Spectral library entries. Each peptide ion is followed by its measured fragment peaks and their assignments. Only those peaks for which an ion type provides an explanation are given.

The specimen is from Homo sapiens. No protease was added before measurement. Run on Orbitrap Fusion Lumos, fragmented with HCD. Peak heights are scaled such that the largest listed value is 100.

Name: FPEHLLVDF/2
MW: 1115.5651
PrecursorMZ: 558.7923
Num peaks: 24
120.08 100 immonium F
166.09 81 y1
215.10 9 int VD
227.18 8 int LL
263.10 19 y2-H2O
281.11 75 y2
312.66 6 b5^2
364.16 10 int PEH
364.23 7 int HLL
369.20 9 b6^2
476.25 18 b8^2
477.25 18 int PEHL
511.23 12 b4
590.33 28 int PEHLL
596.32 19 a5
624.31 45 b5
689.40 23 int PEHLLV
709.41 16 a6
737.40 72 b6
808.47 10 a7
836.47 41 b7
923.50 6 a8
951.49 46 b8
969.50 9 y8
Probability: 99%

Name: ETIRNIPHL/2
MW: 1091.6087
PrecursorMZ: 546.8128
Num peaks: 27
110.07 5 immonium H
203.10 2 a2
207.12 12 int PH-CO
235.12 16 int PH
269.16 17 y2
348.20 4 y3-H2O
355.20 3 b6-H2O^2
364.21 16 b6^2
366.21 38 y3
403.73 2 b7-H2O^2
412.74 13 b7^2
472.26 5 b8-H2O^2
481.26 40 b8^2
482.29 5 y8^2
500.28 2 b4
537.81 21 prec-H2O^2
586.33 3 a5
596.32 8 b5-H2O
614.33 20 b5
699.42 30 a6
709.40 11 b6-H2O
727.41 100 b6
732.42 2 y6-NH3
749.45 3 y6
824.46 11 b7
862.53 3 y7
961.52 5 b8
Probability: 99%

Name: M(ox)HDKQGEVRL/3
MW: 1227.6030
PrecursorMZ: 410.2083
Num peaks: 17
110.07 36 immonium H
132.10 9 y1
221.10 23 b2-CH4SO
285.10 13 b2
288.20 12 y2
336.13 12 b3-CH4SO
342.19 12 y6-H2O^2
361.20 24 y9^3
387.27 54 y3
388.87 36 prec-CH4SO^3
472.76 25 y8^2
516.32 15 y4
541.29 24 y9^2
573.34 100 y5
684.37 28 y6-NH3
701.39 30 y6
829.49 11 y7
Probability: 99%

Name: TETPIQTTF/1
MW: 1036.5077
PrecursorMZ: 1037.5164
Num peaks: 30
120.08 5 immonium F
166.09 8 y1
203.10 11 a2
231.10 17 b2
249.12 5 y2-H2O
267.13 17 y2
294.18 12 int TPI-H2O
312.19 17 int TPI
313.15 7 int QTT-H2O
331.16 8 int QTT
332.14 27 b3
339.20 100 int PIQ
411.19 5 b4-H2O
440.25 45 int TPIQ
478.23 31 y4-H2O
496.24 14 y4
514.29 6 a5
524.27 17 b5-H2O
541.30 24 int PIQTT
542.28 10 b5
652.33 16 b6-H2O
653.32 5 b6-NH3
670.35 8 b6
688.37 10 y6-H2O
706.38 22 y6
753.37 11 b7-H2O
771.39 5 b7
789.42 6 y7-H2O
807.43 10 y7
854.42 6 b8-H2O
Probability: 99%

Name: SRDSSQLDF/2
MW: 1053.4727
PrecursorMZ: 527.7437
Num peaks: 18
120.08 33 immonium F
166.09 53 y1
201.12 3 int LD-CO
229.12 19 int LD
263.10 10 y2-H2O
281.11 44 y2
322.14 9 b6-H2O^2
331.15 7 b6^2
515.22 6 b5-H2O
533.23 16 b5
633.29 9 a6
643.28 4 b6-H2O
661.29 100 b6
746.38 37 a7
757.34 5 b7-NH3
774.37 55 b7
872.38 7 b8-NH3
889.40 93 b8
Probability: 99%

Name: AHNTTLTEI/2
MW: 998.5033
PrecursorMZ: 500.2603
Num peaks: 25
110.07 19 immonium H
132.10 81 y1
185.09 8 int TT-H2O
203.10 21 int TT
209.10 28 b2
213.09 11 int TE-H2O
216.10 8 int NT
231.10 53 int TE
243.13 100 y2-H2O
261.15 10 y2
317.15 9 int NTT
323.15 10 b3
361.18 8 b7-H2O^2
424.19 17 b4
425.71 9 b8-H2O^2
507.23 37 b5-H2O
525.24 31 b5
610.33 14 a6
620.31 46 b6-H2O
638.32 40 b6
721.36 73 b7-H2O
739.37 24 b7
840.42 10 a8
850.40 39 b8-H2O
868.41 38 b8
Probability: 99%